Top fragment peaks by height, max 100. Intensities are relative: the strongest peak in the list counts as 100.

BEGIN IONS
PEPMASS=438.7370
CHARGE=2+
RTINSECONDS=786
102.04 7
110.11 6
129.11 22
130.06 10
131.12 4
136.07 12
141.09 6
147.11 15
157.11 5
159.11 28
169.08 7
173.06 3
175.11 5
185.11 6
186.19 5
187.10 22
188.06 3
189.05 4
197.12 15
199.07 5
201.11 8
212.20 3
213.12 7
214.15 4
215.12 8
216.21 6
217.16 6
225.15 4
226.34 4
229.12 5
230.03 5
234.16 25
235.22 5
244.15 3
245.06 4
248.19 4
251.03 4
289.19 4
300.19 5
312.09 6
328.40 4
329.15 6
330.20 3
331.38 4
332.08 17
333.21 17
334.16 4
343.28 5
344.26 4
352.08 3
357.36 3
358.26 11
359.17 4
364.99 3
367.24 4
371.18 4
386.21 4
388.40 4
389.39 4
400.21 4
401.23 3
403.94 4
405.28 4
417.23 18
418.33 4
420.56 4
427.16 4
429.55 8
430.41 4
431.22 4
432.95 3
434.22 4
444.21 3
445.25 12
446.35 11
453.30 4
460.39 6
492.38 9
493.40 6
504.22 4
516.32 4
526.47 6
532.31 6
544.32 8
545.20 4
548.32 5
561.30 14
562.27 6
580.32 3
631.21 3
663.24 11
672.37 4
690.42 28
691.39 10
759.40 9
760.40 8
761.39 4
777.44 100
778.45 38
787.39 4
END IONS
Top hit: VSEDIVSK, 99%
Mods: none
Formula: C37H65N9O15
Theoretical neutral mass: 875.4600 Da
Intensity explained: 44%
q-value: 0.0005
Order not fixed by the main ion series: none
Explained peaks:
147.11	y1
234.16	y2
333.21	y3
561.30	y5
690.42	y6
777.44	y7
187.10	b2
431.22	b4
129.11	y1-H2O
217.16	y2-NH3
672.37	y6-H2O
759.40	y7-H2O
169.08	b2-H2O
159.11	a2
429.55	precursor-H2O^2
562.27	y5 13C
691.39	y6 13C
778.45	y7 13C

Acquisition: Sample details: organism: Ruminiclostridium cellulolyticum + Desulfovibrio vulgaris + Methanospirillum hungatei + Methanosaeta concilii; strain: H10 + Hildenborough + JF-1 + GP6; material: cells (quad-culture cell pellet); medium: modified VM medium with 10 g/L cellulose. The peptides come from proteins digested with trypsin. Which instrument and fragmentation? LTQ Orbitrap Elite and HCD. Expect fragment mass errors of up to 0.5 m/z.